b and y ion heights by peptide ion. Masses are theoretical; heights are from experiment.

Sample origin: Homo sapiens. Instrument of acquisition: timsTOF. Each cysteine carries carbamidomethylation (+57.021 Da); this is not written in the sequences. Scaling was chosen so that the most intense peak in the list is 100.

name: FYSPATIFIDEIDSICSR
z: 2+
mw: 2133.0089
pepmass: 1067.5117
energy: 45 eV
ms2:
  262.1510: 50  # y2
  311.1390: 57  # b2
  398.1711: 72  # b3
  422.1816: 100  # y3
  495.2238: 49  # b4
  535.2657: 46  # y4
  566.2609: 48  # b5
  622.2977: 58  # y5
  667.3086: 32  # b6
  737.3246: 100  # y6
  780.3926: 76  # b7
  850.4088: 41  # y7
  927.4611: 36  # b8
  979.4513: 62  # y8
  1040.5452: 98  # b9
  1094.4783: 90  # y9
  1155.5721: 59  # b10
  1207.5624: 40  # y10
  1354.6307: 40  # y11
  1397.6987: 29  # b12

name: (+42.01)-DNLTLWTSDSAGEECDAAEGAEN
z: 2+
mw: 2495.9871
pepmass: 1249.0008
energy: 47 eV
ms2:
  262.1034: 81  # y2
  385.1718: 32  # b3
  390.1619: 100  # y4
  486.2195: 68  # b4
  519.2045: 32  # y5
  590.2416: 72  # y6
  599.3035: 48  # b5
  661.2787: 56  # y7
  785.3828: 36  # b6
  886.4305: 72  # b7
  936.3364: 60  # y9
  1065.3789: 20  # y10
  1088.4895: 40  # b9
  1175.5215: 44  # b10
  1251.4430: 45  # y12
  1561.6653: 28  # b14

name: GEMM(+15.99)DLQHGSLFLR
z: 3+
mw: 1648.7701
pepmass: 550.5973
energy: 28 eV
ms2:
  318.1118: 4  # b3
  415.2376: 19  # y7^2
  435.2714: 13  # y3
  465.1472: 10  # b4
  479.2669: 22  # y8^2
  508.2022: 16  # b9^2
  535.8089: 35  # y9^2
  548.3555: 14  # y4
  580.1741: 8  # b5
  593.3224: 62  # y10^2
  608.2603: 15  # b11^2
  635.3875: 19  # y5
  666.8401: 48  # y11^2
  692.4090: 38  # y6
  732.3604: 100  # y12^2
  829.4679: 62  # y7
  957.5265: 11  # y8
  1070.6106: 5  # y9
  1102.4292: 6  # b10
  1185.6375: 6  # y10

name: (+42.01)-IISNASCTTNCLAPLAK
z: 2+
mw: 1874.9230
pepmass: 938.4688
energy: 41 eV
ms2:
  269.1860: 18  # b2
  331.2340: 10  # y3
  356.2180: 20  # b3
  428.2867: 100  # y4
  470.2609: 13  # b4
  499.3239: 35  # y5
  541.2980: 16  # b5
  612.4079: 26  # y6
  628.3301: 14  # b6
  772.4386: 17  # y7
  788.3607: 10  # b7
  886.4815: 12  # y8
  889.4084: 8  # b8
  987.5292: 7  # y9
  990.4561: 5  # b9
  1088.5769: 11  # y10
  1104.4990: 11  # b10
  1248.6075: 8  # y11
  1264.5297: 4  # b11
  1335.6395: 14  # y12
  1377.6138: 6  # b12
  1406.6766: 4  # y13
  1448.6509: 8  # b13
  1520.7196: 5  # y14
  1607.7516: 5  # y15

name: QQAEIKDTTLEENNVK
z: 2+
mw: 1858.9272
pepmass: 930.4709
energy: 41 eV
ms2:
  457.2041: 67  # b4
  474.2671: 100  # y4
  570.2882: 52  # b5
  603.3097: 84  # y5
  732.3522: 32  # y6
  845.4363: 21  # y7
  1162.5586: 21  # y10

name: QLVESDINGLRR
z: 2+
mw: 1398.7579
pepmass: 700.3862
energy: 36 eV
ms2:
  242.1499: 39  # b2
  341.2183: 100  # b3
  444.3041: 36  # y3
  470.2609: 48  # b4
  501.3256: 43  # y4
  615.3685: 24  # y5
  672.3199: 48  # b6
  728.4526: 99  # y6
  843.4796: 65  # y7
  930.5115: 71  # y8
  1059.5542: 31  # y9
  1158.6226: 36  # y10
  1225.6536: 41  # b11

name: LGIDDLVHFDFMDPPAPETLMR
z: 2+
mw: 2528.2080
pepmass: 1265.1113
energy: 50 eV
ms2:
  746.3865: 44  # y6
  863.4622: 73  # b8
  1010.5306: 100  # b9
  1011.5292: 55  # y9
  1257.5966: 44  # y11
  1518.6934: 60  # b13
  1519.6920: 32  # y13

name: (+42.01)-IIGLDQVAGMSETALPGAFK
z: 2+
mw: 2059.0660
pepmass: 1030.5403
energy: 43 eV
ms2:
  269.1860: 62  # b2
  326.2074: 63  # b3
  439.2915: 59  # b4
  519.2925: 100  # y5
  554.3184: 65  # b5
  632.3766: 71  # y6
  682.3770: 99  # b6
  703.4138: 29  # y7
  781.4454: 69  # b7
  804.4614: 35  # y8
  852.4825: 22  # b8
  909.5040: 27  # b9
  933.5040: 74  # y9
  1020.5360: 41  # y10
  1040.5446: 38  # b10
  1208.5980: 56  # y12
  1279.6351: 50  # y13
  1378.7035: 15  # y14
  1541.7880: 45  # b15

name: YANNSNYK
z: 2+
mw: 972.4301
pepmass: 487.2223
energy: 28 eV
ms2:
  235.1077: 20  # b2
  310.1761: 11  # y2
  349.1506: 19  # b3
  424.2191: 18  # y3
  511.2511: 25  # y4
  550.2256: 9  # b5
  625.2940: 46  # y5
  664.2686: 34  # b6
  739.3369: 100  # y6
  810.3741: 57  # y7
  827.3318: 11  # b7

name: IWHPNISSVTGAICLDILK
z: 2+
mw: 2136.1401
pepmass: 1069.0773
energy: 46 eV
ms2:
  437.2296: 100  # b3
  648.3253: 84  # b5
  761.4093: 52  # b6
  761.4226: 64  # y6
  848.4413: 66  # b7
  945.5438: 58  # y8
  1002.5652: 88  # y9
  1103.6129: 29  # y10
  1263.6481: 70  # b12
  1376.7321: 28  # b13
  1376.7454: 34  # y13
  1489.8295: 38  # y14
  1649.8468: 35  # b15

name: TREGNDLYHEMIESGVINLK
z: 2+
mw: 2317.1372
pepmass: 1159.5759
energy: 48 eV
ms2:
  258.1561: 80  # b2
  374.2398: 94  # y3
  673.2900: 87  # b6
  786.3741: 100  # b7
  972.5724: 30  # y9
  1232.6555: 19  # y11

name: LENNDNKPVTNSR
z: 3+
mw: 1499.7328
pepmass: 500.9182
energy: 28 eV
ms2:
  243.1339: 21  # b2
  337.1850: 26  # y6^2
  376.1939: 21  # y3
  458.2540: 23  # y8^2
  477.2416: 71  # y4
  515.7675: 26  # y9^2
  572.7889: 49  # y10^2
  576.3100: 20  # y5
  586.2467: 16  # b5
  629.8104: 100  # y11^2
  673.3628: 84  # y6
  694.3317: 29  # y12^2
  700.2897: 21  # b6
  801.4577: 18  # y7
  828.3846: 9  # b7
  915.5007: 18  # y8
  1030.5276: 11  # y9

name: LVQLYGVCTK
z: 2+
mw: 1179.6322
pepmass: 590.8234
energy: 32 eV
ms2:
  248.1605: 29  # y2
  341.2183: 72  # b3
  408.1911: 41  # y3
  454.3024: 15  # b4
  507.2596: 24  # y4
  564.2810: 34  # y5
  617.3657: 34  # b5
  674.3872: 37  # b6
  727.3444: 100  # y6
  840.4284: 33  # y7
  933.4863: 10  # b8
  968.4870: 40  # y8
  1034.5339: 14  # b9
  1067.5554: 9  # y9

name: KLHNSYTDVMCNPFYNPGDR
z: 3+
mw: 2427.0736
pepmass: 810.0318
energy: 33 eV
ms2:
  444.2201: 58  # y4
  529.7669: 41  # b9^2
  558.2631: 74  # y5
  675.3025: 98  # b11^2
  685.7844: 100  # y11^2
  721.3264: 30  # y6
  732.3239: 94  # b12^2
  780.8503: 35  # b13^2
  844.4312: 45  # b7
  854.3845: 40  # b14^2
  868.3948: 57  # y7
  959.4581: 25  # b8
  965.4476: 57  # y8
  992.9377: 69  # b16^2
  1058.5265: 31  # b9
  1079.4905: 42  # y9
  1093.9546: 37  # y18^2
  1189.5670: 40  # b10
  1239.5211: 25  # y10
  1463.6406: 52  # b12